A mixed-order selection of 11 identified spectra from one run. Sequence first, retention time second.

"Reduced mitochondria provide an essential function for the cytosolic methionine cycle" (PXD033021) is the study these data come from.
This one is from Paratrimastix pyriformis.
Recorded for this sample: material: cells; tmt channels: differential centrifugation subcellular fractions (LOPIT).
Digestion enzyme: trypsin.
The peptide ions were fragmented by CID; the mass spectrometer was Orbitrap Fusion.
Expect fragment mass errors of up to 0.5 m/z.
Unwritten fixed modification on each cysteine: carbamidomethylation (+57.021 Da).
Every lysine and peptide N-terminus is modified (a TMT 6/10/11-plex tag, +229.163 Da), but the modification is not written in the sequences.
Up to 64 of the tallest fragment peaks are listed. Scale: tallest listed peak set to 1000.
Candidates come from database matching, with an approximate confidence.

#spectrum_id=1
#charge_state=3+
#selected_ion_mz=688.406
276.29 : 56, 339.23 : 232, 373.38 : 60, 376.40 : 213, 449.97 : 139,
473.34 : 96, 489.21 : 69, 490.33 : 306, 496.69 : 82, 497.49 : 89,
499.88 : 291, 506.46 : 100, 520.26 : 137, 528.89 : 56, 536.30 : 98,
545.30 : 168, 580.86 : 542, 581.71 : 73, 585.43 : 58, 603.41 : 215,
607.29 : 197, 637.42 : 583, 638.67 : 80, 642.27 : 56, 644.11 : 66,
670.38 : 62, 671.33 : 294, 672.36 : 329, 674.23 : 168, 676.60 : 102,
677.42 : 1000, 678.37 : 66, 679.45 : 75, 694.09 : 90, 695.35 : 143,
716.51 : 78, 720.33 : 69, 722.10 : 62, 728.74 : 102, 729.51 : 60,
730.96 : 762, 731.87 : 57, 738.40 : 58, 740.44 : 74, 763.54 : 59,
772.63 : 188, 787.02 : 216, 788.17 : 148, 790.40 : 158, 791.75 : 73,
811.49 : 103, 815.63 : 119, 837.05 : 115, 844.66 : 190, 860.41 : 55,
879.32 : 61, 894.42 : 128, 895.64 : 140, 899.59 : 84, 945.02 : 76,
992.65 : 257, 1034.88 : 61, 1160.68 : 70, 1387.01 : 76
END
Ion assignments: 376.40 -> y1 +K, 677.42 -> y4 +PGM(+15.99), 339.23 -> y4 2+, 790.40 -> y5 +L, 730.96 -> y11 2+, 603.41 -> b3 +IPY, 879.32 -> b5 +FE, 992.65 -> b6 +L, 545.30 -> b7 2+ +P, 1160.68 -> b8 +A, 580.86 -> b8 2+, 637.42 -> b9 2+ +L, 1387.01 -> b10 +L, 694.09 -> b10 2+, 844.66 -> b13 2+ +PGM(+15.99), 772.63 -> y5-H2O, 722.10 -> y11-H2O 2+, 585.43 -> b3-H2O, 536.30 -> y8 2+ or b7-H2O 2+, 678.37 -> y4 isotope
Best hit: IPYFELPALLPGM(+15.99)K
Posterior probability: 0.98
RT (min): 162.0

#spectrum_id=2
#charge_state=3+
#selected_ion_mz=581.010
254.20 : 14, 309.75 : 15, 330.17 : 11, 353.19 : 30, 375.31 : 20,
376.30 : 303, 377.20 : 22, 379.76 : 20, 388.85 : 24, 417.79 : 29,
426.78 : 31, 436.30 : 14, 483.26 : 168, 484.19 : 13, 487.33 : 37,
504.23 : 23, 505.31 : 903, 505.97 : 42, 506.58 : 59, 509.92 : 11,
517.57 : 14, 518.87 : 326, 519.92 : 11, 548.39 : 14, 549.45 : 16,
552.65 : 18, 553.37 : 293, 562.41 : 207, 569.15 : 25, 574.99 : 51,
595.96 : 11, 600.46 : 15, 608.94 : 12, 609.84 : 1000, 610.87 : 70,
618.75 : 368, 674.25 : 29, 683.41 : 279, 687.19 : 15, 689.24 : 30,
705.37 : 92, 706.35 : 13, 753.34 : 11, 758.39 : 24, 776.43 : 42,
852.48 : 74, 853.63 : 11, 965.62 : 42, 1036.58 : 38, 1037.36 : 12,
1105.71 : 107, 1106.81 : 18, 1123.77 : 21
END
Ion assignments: 376.30 -> y1 +K, 505.31 -> y2 +E, 705.37 -> y4 +SL, 353.19 -> y4 2+, 776.43 -> y5 +A, 388.85 -> y5 2+, 852.48 -> b6, 426.78 -> b6 2+, 965.62 -> b7 +I, 483.26 -> b7 2+, 1036.58 -> b8 +A, 518.87 -> b8 2+, 1123.77 -> b9 +S, 562.41 -> b9 2+, 618.75 -> b10 2+ +L, 683.41 -> b11 2+ +E, 758.39 -> y5-H2O, 417.79 -> b6-H2O 2+, 1105.71 -> b9-H2O, 553.37 -> b9-H2O 2+, 609.84 -> b10-H2O 2+, 574.99 -> p-H2O 3+, 377.20 -> y1 isotope, 706.35 -> y4 isotope, 853.63 -> b6 isotope, 1106.81 -> b9-H2O isotope
Best hit: LGSTTYIASLEK
Posterior probability: 0.99
RT (min): 110.4

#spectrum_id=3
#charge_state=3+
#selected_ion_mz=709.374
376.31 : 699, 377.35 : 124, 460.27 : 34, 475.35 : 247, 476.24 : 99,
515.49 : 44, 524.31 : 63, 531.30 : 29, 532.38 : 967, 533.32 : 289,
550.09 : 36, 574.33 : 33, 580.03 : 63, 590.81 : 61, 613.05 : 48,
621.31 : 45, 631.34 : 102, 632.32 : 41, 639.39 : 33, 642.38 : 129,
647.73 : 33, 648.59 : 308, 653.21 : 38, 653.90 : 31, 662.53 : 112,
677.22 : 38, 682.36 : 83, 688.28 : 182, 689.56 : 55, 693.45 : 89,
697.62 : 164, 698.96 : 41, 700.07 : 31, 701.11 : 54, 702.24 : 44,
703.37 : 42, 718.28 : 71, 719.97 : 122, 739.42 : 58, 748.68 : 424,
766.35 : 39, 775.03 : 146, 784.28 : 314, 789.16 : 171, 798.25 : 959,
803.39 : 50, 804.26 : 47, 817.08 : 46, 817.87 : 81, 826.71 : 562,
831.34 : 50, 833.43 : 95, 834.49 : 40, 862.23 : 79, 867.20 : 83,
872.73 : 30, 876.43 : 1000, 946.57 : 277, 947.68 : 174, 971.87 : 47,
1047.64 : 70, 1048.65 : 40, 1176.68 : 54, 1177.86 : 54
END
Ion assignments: 376.31 -> y1 +K, 475.35 -> y2 +V, 532.38 -> y3 +G, 631.34 -> y4 +V, 590.81 -> y9 2+, 460.27 -> b2 +VM, 574.33 -> b3 +N, 833.43 -> b5 +QM, 946.57 -> b6 +L, 1047.64 -> b7 +T, 524.31 -> b7 2+, 1176.68 -> b8 +E, 662.53 -> b9 2+ +M(+15.99), 719.97 -> b10 2+ +D, 748.68 -> b11 2+ +G, 798.25 -> b12 2+ +V, 826.71 -> b13 2+ +G, 789.16 -> b12-H2O 2+, 867.20 -> b14-H2O 2+, 817.87 -> b13-H2O 2+ or b13-NH3 2+, 377.35 -> y1 isotope, 476.24 -> y2 isotope, 533.32 -> y3 isotope, 632.32 -> y4 isotope, 834.49 -> b5 isotope, 947.68 -> b6 isotope, 1048.65 -> b7 isotope
Best hit: VMNQMLTEM(+15.99)DGVGVK
Posterior probability: 0.99
RT (min): 108.7

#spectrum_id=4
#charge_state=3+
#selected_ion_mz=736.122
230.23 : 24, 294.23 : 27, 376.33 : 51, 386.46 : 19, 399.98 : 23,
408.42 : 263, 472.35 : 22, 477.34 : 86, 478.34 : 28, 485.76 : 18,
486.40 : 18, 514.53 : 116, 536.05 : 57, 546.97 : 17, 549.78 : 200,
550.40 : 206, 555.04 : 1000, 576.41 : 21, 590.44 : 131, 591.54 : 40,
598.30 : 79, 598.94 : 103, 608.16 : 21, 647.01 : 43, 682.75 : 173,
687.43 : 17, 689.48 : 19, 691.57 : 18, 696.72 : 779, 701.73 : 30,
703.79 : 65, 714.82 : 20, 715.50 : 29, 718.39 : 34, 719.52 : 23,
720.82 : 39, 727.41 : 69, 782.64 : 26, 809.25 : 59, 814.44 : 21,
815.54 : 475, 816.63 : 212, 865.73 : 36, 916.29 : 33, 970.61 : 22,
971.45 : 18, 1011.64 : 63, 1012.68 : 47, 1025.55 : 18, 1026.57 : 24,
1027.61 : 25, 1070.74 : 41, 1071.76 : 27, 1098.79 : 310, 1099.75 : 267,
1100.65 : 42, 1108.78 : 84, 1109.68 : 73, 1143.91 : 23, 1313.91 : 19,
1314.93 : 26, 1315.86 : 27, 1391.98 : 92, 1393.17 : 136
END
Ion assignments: 376.33 -> y1 +K, 477.34 -> y2 +T, 590.44 -> y3 +L, 718.39 -> y4 +Q, 815.54 -> y5 +P, 1011.64 -> y7 +PV, 1108.78 -> y8 +P, 555.04 -> y8 2+, 814.44 -> b5, 970.61 -> b7 +GV, 1027.61 -> b8 +G, 514.53 -> b8 2+, 1098.79 -> b9 +A, 549.78 -> b9 2+, 647.01 -> b11 2+ +PP, 1391.98 -> b12 +V, 696.72 -> b12 2+, 809.25 -> b14 2+ +PQ, 865.73 -> b15 2+ +L, 916.29 -> b16 2+ +T, 478.34 -> y2 isotope, 591.54 -> y3 isotope, 816.63 -> y5 isotope, 1012.68 -> y7 isotope, 1099.75 -> b9 isotope, 1109.68 -> y8 isotope
Best hit: RPAFIGVGAPPVPQLTK
Posterior probability: 0.99
RT (min): 111.1

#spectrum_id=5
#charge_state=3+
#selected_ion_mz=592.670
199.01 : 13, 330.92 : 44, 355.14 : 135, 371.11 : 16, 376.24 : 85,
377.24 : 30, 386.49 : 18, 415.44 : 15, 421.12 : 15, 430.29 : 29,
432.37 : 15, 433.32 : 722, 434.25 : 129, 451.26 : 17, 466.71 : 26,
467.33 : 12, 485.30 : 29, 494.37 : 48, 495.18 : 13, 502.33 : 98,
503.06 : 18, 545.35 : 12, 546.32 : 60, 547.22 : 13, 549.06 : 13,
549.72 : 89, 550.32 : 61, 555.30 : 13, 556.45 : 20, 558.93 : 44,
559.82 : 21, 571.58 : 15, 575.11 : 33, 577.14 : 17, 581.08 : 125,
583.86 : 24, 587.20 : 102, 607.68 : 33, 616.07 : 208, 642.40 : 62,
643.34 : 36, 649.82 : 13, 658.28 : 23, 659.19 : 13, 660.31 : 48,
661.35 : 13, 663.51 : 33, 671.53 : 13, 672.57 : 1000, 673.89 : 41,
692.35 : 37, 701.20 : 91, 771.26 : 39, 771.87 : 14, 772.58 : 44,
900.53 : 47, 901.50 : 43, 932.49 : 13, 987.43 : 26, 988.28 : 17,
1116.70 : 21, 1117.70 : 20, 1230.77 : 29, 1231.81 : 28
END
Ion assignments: 376.24 -> y1 +K, 433.32 -> y2 +G, 546.32 -> y3 +L, 660.31 -> y4 +N, 330.92 -> y4 2+, 900.53 -> b5, 987.43 -> b6 +S, 616.07 -> b8 2+ +EN, 672.57 -> b9 2+ +L, 701.20 -> b10 2+ +G, 485.30 -> b6-H2O 2+, 549.72 -> b7-H2O 2+, 663.51 -> b9-H2O 2+, 377.24 -> y1 isotope, 434.25 -> y2 isotope, 547.22 -> y3 isotope, 661.35 -> y4 isotope, 988.28 -> b6 isotope
Best hit: WLLEESENLGK
Posterior probability: 0.99
RT (min): 125.5

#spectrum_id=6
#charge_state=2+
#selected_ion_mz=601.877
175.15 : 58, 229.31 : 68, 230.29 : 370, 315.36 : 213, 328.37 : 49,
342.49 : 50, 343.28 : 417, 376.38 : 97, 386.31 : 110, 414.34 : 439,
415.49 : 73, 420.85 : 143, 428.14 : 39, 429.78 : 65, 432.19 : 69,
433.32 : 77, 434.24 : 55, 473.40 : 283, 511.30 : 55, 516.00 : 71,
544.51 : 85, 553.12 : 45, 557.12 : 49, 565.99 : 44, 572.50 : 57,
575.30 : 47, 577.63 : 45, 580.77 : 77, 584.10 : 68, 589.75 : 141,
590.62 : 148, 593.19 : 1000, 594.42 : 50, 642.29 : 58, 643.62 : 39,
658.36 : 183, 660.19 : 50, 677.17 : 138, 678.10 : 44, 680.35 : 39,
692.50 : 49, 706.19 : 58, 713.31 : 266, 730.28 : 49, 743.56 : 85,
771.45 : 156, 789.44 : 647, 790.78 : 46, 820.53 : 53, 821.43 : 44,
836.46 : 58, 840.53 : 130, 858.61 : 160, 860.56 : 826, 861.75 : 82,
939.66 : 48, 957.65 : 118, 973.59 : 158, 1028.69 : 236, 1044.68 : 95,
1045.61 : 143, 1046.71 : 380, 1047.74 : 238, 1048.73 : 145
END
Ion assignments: 175.15 -> y1 +R, 692.50 -> y6, 789.44 -> y7 +P, 860.56 -> y8 +A, 343.28 -> b1 +I, 414.34 -> b2 +A, 511.30 -> b3 +P, 658.36 -> b4 +F, 858.61 -> b6 +LS, 957.65 -> b7 +V, 1028.69 -> b8 +A, 840.53 -> b6-H2O, 939.66 -> b7-H2O, 315.36 -> a1, 386.31 -> a2, 743.56 -> a5, 771.45 -> b5 or y7-H2O, 593.19 -> p-H2O 2+, 415.49 -> b2 isotope, 861.75 -> y8 isotope
Best hit: IAPFLSVAR
Posterior probability: 0.99
RT (min): 114.0

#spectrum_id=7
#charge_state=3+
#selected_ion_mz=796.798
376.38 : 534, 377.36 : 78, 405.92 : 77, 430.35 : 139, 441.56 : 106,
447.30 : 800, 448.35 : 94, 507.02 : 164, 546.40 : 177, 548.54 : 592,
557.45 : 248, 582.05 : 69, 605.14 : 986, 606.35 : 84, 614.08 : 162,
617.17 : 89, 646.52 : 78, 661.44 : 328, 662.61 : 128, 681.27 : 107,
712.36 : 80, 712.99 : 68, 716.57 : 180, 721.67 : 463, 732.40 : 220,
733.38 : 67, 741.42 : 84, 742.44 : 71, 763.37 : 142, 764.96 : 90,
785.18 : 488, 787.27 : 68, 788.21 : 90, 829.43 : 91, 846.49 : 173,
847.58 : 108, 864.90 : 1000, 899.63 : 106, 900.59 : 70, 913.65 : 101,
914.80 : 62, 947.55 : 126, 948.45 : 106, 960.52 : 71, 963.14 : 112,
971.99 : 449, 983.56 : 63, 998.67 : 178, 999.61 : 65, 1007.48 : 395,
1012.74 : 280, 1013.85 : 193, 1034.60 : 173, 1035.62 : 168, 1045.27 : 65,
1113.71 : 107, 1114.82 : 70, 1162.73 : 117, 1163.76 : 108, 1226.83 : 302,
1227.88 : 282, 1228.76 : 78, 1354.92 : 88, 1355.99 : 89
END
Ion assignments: 376.38 -> y1 +K, 447.30 -> y2 +A, 546.40 -> y3 +V, 661.44 -> y4 +D, 732.40 -> y5 +A, 846.49 -> y6 +N, 947.55 -> y7 +T, 1034.60 -> y8 +S, 1162.73 -> y9 +Q, 582.05 -> y9 2+, 430.35 -> b2 +TV, 741.42 -> b5 +PTL, 899.63 -> b7 +SA, 1012.74 -> b8 +I, 507.02 -> b8 2+, 1113.71 -> b9 +T, 557.45 -> b9 2+, 1226.83 -> b10 +I, 614.08 -> b10 2+, 1354.92 -> b11 +Q, 721.67 -> b12 2+ +S, 864.90 -> b15 2+ +TNA, 971.99 -> b17 2+ +DV, 1007.48 -> b18 2+ +A, 548.54 -> b9-H2O 2+, 605.14 -> b10-H2O 2+, 712.36 -> b12-H2O 2+, 829.43 -> b14 2+ or y6-NH3, 377.36 -> y1 isotope, 448.35 -> y2 isotope, 662.61 -> y4 isotope, 733.38 -> y5 isotope, 847.58 -> y6 isotope, 900.59 -> b7 isotope, 1013.85 -> b8 isotope, 1114.82 -> b9 isotope, 1163.76 -> y9 isotope, 1227.88 -> b10 isotope, 1355.99 -> b11 isotope
Best hit: TVPTLSAITIQSTNADVAK
Posterior probability: 0.99
RT (min): 121.3

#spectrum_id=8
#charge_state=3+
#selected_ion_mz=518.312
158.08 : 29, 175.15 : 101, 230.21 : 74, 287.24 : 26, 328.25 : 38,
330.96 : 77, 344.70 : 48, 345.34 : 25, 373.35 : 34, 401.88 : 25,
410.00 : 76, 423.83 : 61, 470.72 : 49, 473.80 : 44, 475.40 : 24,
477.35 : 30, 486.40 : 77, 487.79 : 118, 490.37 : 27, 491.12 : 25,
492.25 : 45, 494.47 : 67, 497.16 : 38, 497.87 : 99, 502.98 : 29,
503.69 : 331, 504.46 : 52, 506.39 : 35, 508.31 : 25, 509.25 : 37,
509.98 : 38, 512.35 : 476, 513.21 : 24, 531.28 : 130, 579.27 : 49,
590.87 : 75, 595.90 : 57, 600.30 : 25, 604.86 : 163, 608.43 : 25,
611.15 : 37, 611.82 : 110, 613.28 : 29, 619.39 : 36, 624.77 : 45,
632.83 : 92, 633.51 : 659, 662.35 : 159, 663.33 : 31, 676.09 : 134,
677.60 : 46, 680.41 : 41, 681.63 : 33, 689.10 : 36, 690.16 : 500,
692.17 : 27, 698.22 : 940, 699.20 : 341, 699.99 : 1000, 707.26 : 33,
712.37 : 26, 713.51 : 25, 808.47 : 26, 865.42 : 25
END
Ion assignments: 175.15 -> y1 +R, 492.25 -> y4 +FGL, 579.27 -> y5 +S, 707.26 -> y6 +Q, 808.47 -> y7 +T, 865.42 -> y8 +G, 611.82 -> y9 2+ +K, 487.79 -> b5 2+, 531.28 -> b6 2+ +S, 604.86 -> b7 2+ +F, 633.51 -> b8 2+ +G, 690.16 -> b9 2+ +L, 512.35 -> p-H2O 3+
Best hit: TKGTQSFGLR
Posterior probability: 0.99
RT (min): 60.6

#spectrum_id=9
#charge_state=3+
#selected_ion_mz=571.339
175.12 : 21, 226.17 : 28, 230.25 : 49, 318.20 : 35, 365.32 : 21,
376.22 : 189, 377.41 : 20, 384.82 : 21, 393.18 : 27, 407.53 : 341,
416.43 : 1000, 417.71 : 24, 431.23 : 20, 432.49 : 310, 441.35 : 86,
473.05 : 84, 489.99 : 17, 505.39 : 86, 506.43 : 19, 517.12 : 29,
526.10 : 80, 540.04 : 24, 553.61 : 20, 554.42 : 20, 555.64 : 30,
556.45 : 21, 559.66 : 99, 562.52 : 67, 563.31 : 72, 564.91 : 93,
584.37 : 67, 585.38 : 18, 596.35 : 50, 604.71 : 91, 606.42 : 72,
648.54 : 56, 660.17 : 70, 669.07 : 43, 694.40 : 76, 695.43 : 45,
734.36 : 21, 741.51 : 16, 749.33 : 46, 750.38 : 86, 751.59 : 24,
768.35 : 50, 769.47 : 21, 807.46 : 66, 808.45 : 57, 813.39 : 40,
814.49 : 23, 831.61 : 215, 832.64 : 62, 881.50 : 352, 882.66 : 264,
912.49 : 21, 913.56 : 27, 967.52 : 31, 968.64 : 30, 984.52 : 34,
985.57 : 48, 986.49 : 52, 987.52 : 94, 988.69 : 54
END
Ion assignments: 376.22 -> y1 +K, 505.39 -> y2 +E, 606.42 -> y3 +T, 734.36 -> y4 +Q, 831.61 -> y5 +P, 473.05 -> y6 2+ +L, 564.91 -> y8 2+ +PS, 584.37 -> b4, 768.35 -> b6 +PS, 384.82 -> b6 2+, 881.50 -> b7 +L, 441.35 -> b7 2+, 604.71 -> b10 2+ +PQT, 669.07 -> b11 2+ +E, 750.38 -> b6-H2O, 432.49 -> b7-H2O 2+, 416.43 -> b2 or y5 2+, 377.41 -> y1 isotope, 506.43 -> y2 isotope, 585.38 -> b4 isotope, 769.47 -> b6 isotope, 832.64 -> y5 isotope
Best hit: SVPAPSLPQTEK
Posterior probability: 0.99
RT (min): 88.5

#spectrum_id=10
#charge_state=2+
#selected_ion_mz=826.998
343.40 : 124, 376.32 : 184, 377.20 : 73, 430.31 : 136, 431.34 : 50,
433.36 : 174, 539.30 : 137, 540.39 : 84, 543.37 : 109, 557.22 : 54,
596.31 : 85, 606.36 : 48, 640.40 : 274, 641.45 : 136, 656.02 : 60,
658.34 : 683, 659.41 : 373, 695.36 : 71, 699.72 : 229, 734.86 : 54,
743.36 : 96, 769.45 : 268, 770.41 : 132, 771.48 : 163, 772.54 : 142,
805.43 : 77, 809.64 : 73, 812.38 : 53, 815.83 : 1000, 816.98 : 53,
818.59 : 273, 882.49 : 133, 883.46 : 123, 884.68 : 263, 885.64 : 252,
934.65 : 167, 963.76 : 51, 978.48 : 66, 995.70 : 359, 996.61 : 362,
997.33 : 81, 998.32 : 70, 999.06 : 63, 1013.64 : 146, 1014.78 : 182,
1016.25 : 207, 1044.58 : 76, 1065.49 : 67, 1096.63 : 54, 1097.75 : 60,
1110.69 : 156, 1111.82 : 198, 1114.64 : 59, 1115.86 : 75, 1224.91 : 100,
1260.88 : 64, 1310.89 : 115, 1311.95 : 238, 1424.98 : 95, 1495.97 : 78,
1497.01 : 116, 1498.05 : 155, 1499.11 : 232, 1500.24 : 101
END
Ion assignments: 376.32 -> y1 +K, 539.30 -> y2 +Y, 769.45 -> y4 +ET, 882.49 -> y5 +L, 995.70 -> y6 +L, 1110.69 -> y7 +D, 1310.89 -> y9 +SI, 656.02 -> y9 2+, 343.40 -> b1 +L, 430.31 -> b2 +S, 543.37 -> b3 +I, 658.34 -> b4 +D, 771.48 -> b5 +L, 884.68 -> b6 +L, 1013.64 -> b7 +E, 1114.64 -> b8 +T, 1096.63 -> b8-H2O, 640.40 -> y3 or b4-H2O, 431.34 -> b2 isotope, 659.41 -> b4 isotope, 770.41 -> y4 isotope
Best hit: LSIDLLETYK
Posterior probability: 0.99
RT (min): 137.8

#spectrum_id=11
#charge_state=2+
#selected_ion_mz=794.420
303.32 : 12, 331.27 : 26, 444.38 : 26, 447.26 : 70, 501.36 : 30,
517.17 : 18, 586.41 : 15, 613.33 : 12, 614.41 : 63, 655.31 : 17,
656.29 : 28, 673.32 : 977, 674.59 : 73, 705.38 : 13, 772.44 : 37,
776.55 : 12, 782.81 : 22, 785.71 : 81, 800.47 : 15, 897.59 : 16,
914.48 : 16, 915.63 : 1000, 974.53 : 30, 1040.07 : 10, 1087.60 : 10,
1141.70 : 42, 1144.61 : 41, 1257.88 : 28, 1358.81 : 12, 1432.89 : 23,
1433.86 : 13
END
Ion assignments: 447.26 -> y4, 673.32 -> y6 +PE, 974.53 -> y8 +WD, 1144.61 -> y10 +GL, 1257.88 -> y11 +I, 331.27 -> b1 +T, 444.38 -> b2 +I, 501.36 -> b3 +G, 614.41 -> b4 +L, 915.63 -> b6 +WD, 1141.70 -> b8 +PE, 656.29 -> y6-NH3, 897.59 -> b6-H2O, 303.32 -> a1, 772.44 -> a5, 785.71 -> p-H2O 2+
Best hit: TIGLWDPETGNR
Posterior probability: 0.99
RT (min): 105.6